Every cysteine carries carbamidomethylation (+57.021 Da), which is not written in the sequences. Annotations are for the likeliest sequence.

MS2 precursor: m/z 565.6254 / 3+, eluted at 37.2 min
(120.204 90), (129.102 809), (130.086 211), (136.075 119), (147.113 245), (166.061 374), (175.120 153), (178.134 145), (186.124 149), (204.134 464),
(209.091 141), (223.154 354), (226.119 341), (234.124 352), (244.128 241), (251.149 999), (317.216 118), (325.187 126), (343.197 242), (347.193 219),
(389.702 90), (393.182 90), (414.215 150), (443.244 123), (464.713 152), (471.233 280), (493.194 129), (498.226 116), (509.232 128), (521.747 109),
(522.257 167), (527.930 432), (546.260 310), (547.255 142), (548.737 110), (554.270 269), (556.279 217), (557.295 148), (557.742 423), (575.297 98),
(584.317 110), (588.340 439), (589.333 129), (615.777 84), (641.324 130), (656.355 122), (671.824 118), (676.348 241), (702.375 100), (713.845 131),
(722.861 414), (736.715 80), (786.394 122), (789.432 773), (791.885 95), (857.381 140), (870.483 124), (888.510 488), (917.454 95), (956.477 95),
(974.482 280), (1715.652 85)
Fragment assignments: 147.11 y1, 204.13 y2, 317.22 y3, 588.34 y6, 702.38 y7, 917.45 y9, 974.48 y10, 556.28 y11^2+, 641.32 y13^2+, 722.86 y14^2+, 527.93 y15^3+, 251.15 b2, 414.22 b3, 471.23 b4, 584.32 b5, 389.70 b7^2+, 554.27 b10^2+, 129.10 y1-H2O, 130.09 y1-NH3, 186.12 y2-H2O, 956.48 y10-H2O, 713.85 y14-H2O^2+, 223.15 a2, 136.08 imm(Y)
Possible identities:
* LHYGIHGTNNPSSIGK (0.99)
Calculated mass: 1693.8536 Da
Explained intensity: 48%
Source protein: Murein transglycosylase (BATR1942_04790, A0ABM5LVQ9)
Precursor neutral mass: 1693.854 Da

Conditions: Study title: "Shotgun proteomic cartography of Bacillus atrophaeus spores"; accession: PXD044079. Sample: Bacillus atrophaeus ATCC 9372. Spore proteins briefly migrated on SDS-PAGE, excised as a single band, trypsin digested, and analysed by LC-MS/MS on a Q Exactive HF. Experimental condition: strain: ATCC 9372; material: spores; extract: SDS-PAGE single band, trypsin digest. Peptides were produced with trypsin as the protease. Acquisition instrument: Q Exactive HF.